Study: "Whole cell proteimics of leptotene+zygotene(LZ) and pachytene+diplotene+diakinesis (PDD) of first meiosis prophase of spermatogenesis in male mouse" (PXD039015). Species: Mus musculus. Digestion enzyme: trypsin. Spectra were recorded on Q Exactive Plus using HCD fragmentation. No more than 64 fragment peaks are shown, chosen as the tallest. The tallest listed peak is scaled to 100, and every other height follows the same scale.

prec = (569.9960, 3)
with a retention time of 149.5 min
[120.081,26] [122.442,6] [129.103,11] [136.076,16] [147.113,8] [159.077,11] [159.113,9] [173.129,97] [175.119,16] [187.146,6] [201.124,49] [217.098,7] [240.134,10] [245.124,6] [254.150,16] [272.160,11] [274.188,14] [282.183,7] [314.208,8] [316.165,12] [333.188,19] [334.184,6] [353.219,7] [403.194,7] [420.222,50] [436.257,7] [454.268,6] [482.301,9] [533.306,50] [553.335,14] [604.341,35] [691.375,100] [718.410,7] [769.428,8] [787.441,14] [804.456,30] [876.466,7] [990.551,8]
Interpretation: TVLASVFSVLSAISASR (0.99)
Modifications: none
Calculated mass: 1706.9567 Da
Backbone bonds with an ion: 10 of 16
Protein match: Protein SAAL1 (Saal1, Q9D2C2)
Neutral mass: 1706.966 Da
Interpreted peaks: 175.119 [y1] | 333.188 [y3] | 420.222 [y4] | 533.306 [y5] | 604.341 [y6] | 691.375 [y7] | 804.456 [y8] | 990.551 [y10] | 201.124 [b2] | 314.208 [b3] | 718.410 [b7] | 245.124 [y2-17] | 316.165 [y3-17] | 403.194 [y4-17] | 454.268 [b5-18] | 553.335 [b6-18] | 787.441 [b8-18] | 173.129 [a2] | 159.077 [int AS] | 254.150 [int LAS-18] | 272.160 [int LAS] | 120.081 [imm. F]